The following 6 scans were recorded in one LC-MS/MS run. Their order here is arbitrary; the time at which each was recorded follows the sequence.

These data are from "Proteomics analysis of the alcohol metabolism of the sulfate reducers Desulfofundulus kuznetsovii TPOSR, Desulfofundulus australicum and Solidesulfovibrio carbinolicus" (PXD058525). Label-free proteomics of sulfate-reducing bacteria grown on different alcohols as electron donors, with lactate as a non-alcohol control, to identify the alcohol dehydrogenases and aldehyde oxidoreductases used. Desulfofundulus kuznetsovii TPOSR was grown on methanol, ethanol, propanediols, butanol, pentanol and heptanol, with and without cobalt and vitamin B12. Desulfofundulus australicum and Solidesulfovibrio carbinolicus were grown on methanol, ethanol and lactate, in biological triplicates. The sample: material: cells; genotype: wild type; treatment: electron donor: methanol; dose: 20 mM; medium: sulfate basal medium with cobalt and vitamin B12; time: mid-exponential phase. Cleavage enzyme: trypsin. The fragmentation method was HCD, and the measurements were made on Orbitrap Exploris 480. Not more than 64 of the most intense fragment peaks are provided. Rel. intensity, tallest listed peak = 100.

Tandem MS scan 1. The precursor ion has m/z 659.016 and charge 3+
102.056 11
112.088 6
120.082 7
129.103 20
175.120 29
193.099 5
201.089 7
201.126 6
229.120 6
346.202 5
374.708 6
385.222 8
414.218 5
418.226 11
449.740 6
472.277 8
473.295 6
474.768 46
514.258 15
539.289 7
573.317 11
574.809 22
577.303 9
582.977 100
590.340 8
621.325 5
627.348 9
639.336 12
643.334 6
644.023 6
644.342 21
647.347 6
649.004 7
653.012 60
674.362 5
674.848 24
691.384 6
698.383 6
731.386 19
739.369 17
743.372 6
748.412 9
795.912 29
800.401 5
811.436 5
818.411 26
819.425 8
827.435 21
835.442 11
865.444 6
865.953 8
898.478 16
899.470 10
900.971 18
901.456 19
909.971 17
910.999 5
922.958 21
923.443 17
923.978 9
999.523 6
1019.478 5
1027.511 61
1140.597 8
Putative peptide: IDRLEAEAELSGTTASRR - 99%
Annotation:
mz,ion
582.977,y16+++
1027.511,b9
653.012,p-H2O+++
474.768,y9++
175.120,y1
795.912,y15++
818.411,y8-NH3
674.848,y13++
574.809,y11++
827.435,b7
922.958,y17-NH3++
731.386,y7-NH3
900.971,b17++
739.369,y14++
898.478,b8
514.258,b9++
639.336,y12++
573.317,y5-NH3
835.442,y8
418.226,y8++
102.056,imm. E
627.348,b5
748.412,y7
1140.597,b10
590.340,y5
385.222,b3
865.953,y16-NH3++ isotope
201.089,internal EA
539.289,y10++
698.383,b6
449.740,b8++
112.088,imm. R-NH3
691.384,y6
201.126,a2
999.523,a9
374.708,y7++
229.120,b2
865.444,y16-NH3++
414.218,b7++
674.362,y6-NH3
621.325,y17+++
346.202,y6++
Elution time: 20.7 minutes

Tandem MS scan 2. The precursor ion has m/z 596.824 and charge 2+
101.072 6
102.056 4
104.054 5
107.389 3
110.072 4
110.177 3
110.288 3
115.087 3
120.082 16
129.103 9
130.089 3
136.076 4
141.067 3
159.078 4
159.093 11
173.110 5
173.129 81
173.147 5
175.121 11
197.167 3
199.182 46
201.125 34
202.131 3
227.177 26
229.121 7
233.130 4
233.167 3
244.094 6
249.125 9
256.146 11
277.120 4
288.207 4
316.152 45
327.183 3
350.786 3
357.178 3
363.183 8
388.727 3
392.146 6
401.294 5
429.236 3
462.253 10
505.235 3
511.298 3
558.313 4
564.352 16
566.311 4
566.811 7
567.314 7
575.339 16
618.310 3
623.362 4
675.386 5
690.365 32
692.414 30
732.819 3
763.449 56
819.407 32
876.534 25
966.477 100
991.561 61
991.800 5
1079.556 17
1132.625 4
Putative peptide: ILFEDLVMGR - 99%
Annotation:
mz,ion
966.477,y8
199.182,a2
690.365,y6
819.407,y7
227.177,b2
1079.556,y9
120.082,imm. F
575.339,y5
175.121,y1
462.253,y4
363.183,y3
392.146,internal FED
104.054,imm. M
102.056,imm. E
558.313,y5-NH3
618.310,b5
505.235,internal LFED
Another precursor seems to contribute: SLDLAQYLLR (2+, m/z 596.35): b2 201.125, y2 288.207, b3 316.152, b4 429.236, y4 564.352, y5 692.414, y6 763.449, y7 876.534, y8 991.561
Elution time: 42.3 minutes

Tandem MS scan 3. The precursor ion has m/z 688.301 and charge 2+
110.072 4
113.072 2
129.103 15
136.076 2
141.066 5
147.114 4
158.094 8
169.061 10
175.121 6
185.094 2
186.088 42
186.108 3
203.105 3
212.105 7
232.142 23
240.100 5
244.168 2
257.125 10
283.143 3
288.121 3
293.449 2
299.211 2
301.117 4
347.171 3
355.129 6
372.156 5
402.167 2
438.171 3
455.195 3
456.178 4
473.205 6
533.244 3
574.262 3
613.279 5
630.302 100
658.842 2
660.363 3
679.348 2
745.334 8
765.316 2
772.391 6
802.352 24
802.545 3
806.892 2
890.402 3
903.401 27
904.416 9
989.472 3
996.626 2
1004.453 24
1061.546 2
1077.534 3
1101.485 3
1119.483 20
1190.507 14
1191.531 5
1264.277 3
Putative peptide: ANADTTGDPWDGR - 99%
Annotation:
mz,ion
630.302,y5
186.088,b2
903.401,y8
802.352,y7
1004.453,y9
232.142,y2
1119.483,y10
1190.507,y11
257.125,b3
169.061,b2-NH3
745.334,y6
158.094,a2
355.129,b4-NH3
473.205,b5
175.121,y1
240.100,b3-NH3
613.279,y5-NH3
372.156,b4
456.178,b5-NH3
301.117,internal NAD
203.105,internal TT
347.171,y3
455.195,b5-H2O
288.121,internal ADT
533.244,y4
1101.485,y10-H2O
185.094,internal TT-H2O
402.167,internal NADT
Elution time: 20.1 minutes

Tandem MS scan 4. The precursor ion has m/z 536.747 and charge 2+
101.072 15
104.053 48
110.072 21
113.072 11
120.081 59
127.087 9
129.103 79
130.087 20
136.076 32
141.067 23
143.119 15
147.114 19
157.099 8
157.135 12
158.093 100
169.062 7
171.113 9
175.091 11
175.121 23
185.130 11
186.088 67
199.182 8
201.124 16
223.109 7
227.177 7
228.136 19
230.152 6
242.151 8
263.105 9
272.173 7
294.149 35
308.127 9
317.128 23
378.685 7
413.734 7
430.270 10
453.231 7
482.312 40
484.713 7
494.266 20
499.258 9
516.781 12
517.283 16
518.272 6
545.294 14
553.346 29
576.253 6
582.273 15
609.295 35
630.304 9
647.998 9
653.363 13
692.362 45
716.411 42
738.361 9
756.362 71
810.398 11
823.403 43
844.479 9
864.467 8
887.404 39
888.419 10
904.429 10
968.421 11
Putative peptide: NAMFDSIM[Oxidation]K - 99%
Annotation:
mz,ion
158.093,a2
129.103,y1-H2O
756.362,y6
186.088,b2
120.081,imm. F
104.053,imm. M
692.362,y6-CH4SO
823.403,y7-CH4SO
887.404,y7
609.295,y5
294.149,y2
317.128,b3
494.266,y4
130.087,y1-NH3
147.114,y1
201.124,internal SI
545.294,y5-CH4SO
430.270,y4-CH4SO
263.105,internal FD
378.685,y6++
169.062,b2-NH3
230.152,y2-CH4SO
Elution time: 23.7 minutes

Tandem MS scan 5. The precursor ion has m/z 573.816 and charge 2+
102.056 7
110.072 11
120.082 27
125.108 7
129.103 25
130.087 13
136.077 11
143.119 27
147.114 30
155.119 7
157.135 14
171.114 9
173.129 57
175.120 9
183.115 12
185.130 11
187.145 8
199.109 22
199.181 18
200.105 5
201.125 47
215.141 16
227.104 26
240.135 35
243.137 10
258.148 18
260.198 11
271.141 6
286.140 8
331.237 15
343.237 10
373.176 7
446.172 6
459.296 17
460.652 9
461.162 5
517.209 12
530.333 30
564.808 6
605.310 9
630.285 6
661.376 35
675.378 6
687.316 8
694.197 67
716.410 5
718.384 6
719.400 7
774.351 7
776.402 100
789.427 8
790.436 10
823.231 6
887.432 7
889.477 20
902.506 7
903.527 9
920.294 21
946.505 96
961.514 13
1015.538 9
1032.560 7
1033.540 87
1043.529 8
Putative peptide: LSGLDMAQAIK - 99%
Annotation:
mz,ion
776.402,y7
946.505,y9
1033.540,y10
173.129,a2
201.125,b2
240.135,b3-H2O
661.376,y6
530.333,y5
147.114,y1
143.119,internal GL-CO
129.103,y1-H2O
258.148,b3
459.296,y4
331.237,y3
157.135,internal AI-CO
130.087,y1-NH3
183.115,b2-H2O
185.130,internal AI
260.198,y2
171.114,internal GL
1015.538,y10-H2O
286.140,internal GLD
373.176,internal SGLD
887.432,b9
446.172,internal DMAQ
564.808,p-H2O++
271.141,internal AQA
200.105,internal AQ
Elution time: 28.2 minutes

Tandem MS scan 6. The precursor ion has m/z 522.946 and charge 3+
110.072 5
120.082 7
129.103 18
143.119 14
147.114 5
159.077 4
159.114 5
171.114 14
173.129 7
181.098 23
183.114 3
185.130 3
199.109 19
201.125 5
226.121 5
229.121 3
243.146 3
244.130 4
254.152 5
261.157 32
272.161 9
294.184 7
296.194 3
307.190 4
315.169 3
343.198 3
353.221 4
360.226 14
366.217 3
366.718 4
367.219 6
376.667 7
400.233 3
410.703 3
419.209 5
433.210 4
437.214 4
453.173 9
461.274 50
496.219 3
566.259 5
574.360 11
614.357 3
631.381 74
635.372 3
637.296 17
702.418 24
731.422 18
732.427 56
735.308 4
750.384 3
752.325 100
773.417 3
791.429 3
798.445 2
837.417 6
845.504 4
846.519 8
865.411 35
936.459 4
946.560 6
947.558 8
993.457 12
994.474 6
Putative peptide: DAEHALDLAGITVNK - 98%
Annotation:
mz,ion
752.325,b7
631.381,y6
461.274,y4
865.411,b8
261.157,y2
702.418,y7
129.103,y1-H2O
637.296,b6
360.226,y3
171.114,internal GI
143.119,internal GI-CO
993.457,b10
574.360,y5
272.161,internal GIT
453.173,b4
376.667,b7++
173.129,internal TV-CO
837.417,a8
201.125,internal TV
254.152,internal GIT-H2O
110.072,imm. H
147.114,y1
437.214,internal HALD
244.130,y2-NH3
433.210,b8++
159.077,a2
307.190,y6-H2O++
936.459,b9
243.146,y2-H2O
343.198,y3-NH3
229.121,internal LD
315.169,internal TVN
183.114,internal TV-H2O
614.357,y6-NH3
185.130,internal AL
Elution time: 29.6 minutes